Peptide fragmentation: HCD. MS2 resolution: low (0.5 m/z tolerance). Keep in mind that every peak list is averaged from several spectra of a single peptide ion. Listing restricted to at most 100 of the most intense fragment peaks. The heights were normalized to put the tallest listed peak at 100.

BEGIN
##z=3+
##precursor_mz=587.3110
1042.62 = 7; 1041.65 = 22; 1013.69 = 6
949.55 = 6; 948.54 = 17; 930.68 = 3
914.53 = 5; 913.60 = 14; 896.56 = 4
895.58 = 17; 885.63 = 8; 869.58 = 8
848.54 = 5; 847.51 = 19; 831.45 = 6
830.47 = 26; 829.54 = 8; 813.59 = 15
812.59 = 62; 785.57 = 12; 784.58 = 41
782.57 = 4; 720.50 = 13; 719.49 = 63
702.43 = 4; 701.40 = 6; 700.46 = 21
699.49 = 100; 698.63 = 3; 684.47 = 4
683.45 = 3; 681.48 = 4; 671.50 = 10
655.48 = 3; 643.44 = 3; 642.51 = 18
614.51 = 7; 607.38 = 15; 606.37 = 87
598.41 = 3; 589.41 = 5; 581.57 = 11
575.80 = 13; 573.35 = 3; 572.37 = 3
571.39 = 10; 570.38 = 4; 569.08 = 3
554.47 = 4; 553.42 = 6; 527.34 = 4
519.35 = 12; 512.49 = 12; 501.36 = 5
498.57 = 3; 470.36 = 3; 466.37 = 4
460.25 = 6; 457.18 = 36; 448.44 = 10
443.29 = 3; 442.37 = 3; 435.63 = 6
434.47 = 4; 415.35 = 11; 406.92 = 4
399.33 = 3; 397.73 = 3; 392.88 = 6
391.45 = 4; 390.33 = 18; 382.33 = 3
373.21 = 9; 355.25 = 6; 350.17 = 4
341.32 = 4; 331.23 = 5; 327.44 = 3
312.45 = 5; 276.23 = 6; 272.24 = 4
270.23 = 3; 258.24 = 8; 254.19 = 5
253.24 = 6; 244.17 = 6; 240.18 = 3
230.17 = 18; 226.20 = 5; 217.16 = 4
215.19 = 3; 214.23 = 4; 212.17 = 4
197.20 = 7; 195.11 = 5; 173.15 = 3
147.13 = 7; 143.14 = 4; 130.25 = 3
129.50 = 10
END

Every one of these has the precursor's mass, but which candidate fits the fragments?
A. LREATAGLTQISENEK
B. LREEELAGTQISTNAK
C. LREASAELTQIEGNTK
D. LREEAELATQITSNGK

A, namely LREATAGLTQISENEK. Matching the b and y ions to the spectrum gives 22 for A, 6 for B, 10 for C and 11 for D.

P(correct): 0.99
Matched peaks: y1 147.13, b2-NH3 253.24, y2-H2O 258.24, b2 270.23, y2 276.23, y3-NH3 373.21, b3-NH3 382.33, y3 390.33, y3 iso1 391.45, b3 399.33, b9-H2O²⁺ 448.44, b9²⁺ 457.18, b4 470.36, y4-H2O 501.36, b10-H2O²⁺ 512.49, y4 519.35, b5-H2O 553.42, b5 571.39, b5 iso1 572.37, precursor-H2O³⁺ 581.57, y5 606.37, y5 iso1 607.38, b6 642.51, b6 iso1 643.44, a7 671.50, b7 699.49, b7 iso1 700.46, y6 719.49, y6 iso1 720.50, b8 812.59, b8 iso1 813.59, y7-H2O 829.54, y7-NH3 830.47, y7-NH3 iso1 831.45, y7 847.51, y7 iso1 848.54, b9-H2O 895.58, b9 913.60, b9 iso1 914.53, y8 948.54, y8 iso1 949.55, b10 1041.65, b10 iso1 1042.62